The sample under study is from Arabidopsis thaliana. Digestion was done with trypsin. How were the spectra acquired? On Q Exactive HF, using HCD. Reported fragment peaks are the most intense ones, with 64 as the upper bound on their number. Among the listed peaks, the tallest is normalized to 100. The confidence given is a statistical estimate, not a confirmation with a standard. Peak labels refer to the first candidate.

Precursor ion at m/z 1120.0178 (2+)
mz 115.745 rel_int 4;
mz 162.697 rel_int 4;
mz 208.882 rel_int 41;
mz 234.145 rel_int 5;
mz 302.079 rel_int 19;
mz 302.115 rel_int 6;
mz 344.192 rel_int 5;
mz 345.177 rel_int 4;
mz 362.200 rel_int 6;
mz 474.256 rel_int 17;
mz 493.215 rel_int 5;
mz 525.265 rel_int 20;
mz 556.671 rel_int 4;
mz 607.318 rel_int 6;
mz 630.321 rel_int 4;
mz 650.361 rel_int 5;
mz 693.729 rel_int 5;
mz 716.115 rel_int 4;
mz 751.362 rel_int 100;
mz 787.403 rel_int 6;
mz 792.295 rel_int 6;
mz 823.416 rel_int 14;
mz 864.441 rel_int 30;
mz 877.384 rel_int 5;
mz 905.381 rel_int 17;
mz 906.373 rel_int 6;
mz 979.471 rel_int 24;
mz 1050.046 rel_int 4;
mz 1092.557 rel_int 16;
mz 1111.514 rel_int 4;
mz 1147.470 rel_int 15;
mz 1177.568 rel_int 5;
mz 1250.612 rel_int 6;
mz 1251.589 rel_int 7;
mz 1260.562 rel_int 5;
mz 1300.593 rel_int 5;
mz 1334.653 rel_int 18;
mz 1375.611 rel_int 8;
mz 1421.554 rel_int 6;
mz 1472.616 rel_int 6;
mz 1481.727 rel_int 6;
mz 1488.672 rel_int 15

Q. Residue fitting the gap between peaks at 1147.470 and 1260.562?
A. A residue mass of 113.084, that of leucine or isoleucine (L/I), matches the observed gap of 113.092.

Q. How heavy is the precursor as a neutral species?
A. Computed: 2238.021 Da. Method: (m/z − 1.00728) × 2.

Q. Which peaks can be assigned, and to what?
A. y2+ 234.15; y3+ 362.20; y4+ 525.27; y6+ 751.36; y7+ 864.44; y8+ 979.47; y9+ 1092.56; y11+ 1334.65; y12+ 1481.73; b6+ 607.32; b8+ 905.38; b10+ 1147.47; b11+ 1260.56; b12+ 1375.61; b13+ 1488.67; y3-H2O+ 344.19; y3-NH3+ 345.18; a8+ 877.38; prec-NH3++ 1111.51

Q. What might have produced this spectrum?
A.
1. LPSAHTC[Trioxidation]FNQLDLPEYQSK (confidence 90%)

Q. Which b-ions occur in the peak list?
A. b6, b8, b10, b11, b12 and b13.

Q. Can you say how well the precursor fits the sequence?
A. By calculation the m/z is 1120.0204, which means an error of -2.3 ppm.

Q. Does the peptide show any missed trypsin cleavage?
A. None were missed.

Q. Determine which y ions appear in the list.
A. y2, y3, y4, y6, y7, y8, y9, y11 and y12.